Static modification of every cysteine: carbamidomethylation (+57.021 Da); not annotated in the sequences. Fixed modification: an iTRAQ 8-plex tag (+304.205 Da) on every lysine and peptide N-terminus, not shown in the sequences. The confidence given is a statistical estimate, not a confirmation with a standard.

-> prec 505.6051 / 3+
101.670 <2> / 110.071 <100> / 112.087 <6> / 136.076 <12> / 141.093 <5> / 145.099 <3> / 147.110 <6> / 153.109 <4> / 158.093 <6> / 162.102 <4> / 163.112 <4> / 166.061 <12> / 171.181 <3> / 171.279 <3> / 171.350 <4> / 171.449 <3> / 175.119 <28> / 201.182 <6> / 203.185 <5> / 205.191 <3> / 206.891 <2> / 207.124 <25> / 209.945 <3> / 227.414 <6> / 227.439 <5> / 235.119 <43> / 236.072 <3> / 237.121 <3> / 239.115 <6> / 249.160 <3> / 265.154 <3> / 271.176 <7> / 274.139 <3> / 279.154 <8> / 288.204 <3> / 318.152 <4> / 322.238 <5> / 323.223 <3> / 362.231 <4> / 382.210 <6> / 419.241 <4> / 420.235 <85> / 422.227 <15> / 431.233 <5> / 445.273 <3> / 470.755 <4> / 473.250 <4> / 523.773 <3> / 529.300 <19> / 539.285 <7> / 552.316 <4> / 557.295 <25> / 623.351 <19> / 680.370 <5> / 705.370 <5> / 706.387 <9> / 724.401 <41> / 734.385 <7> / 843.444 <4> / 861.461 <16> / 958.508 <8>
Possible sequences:
#1 DHPHTATYLR (99%)
PTMs: only the fixed ones; Elemental formula: C60[13C]7H103N20[15N]O19; Monoisotopic mass: 1513.7944 Da; Error: -0.6 ppm; Share of listed intensity explained: 78%; Cleavages seen: 8 of 9; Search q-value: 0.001; Source protein: peptidyl-tRNA hydrolase (PTRHD1, A0A8C2SC88); Residues the ladder does not order: T7-Y8
Labelled peaks: 110.071 = imm. H, 112.087 = imm. R-17, 136.076 = imm. Y, 158.093 = y1-17, 175.119 = y1, 207.124 = int(HP-28), 235.119 = int(HP), 239.115 = int(HT), 271.176 = y2-17, 274.139 = int(TAT), 279.154 = b2^2, 288.204 = y2, 420.235 = b1, 422.227 = y7-18^2, 431.233 = y7^2, 470.755 = y8-18^2, 473.250 = b6-18^2, 523.773 = b7-18^2, 529.300 = a2, 539.285 = b2-18, 552.316 = y4, 557.295 = b2, 623.351 = y5, 706.387 = y6-18, 724.401 = y6, 843.444 = y7-18, 861.461 = y7, 958.508 = y8

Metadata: The sample was sourced from Capra hircus. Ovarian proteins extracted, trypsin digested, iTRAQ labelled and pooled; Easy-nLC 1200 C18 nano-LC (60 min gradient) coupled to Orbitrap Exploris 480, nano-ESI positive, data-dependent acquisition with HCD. Experimental condition: strain: Anhui white goat; material: ovary; itraq mix: prepubertal and pubertal ovaries. Proteolytic enzyme: trypsin.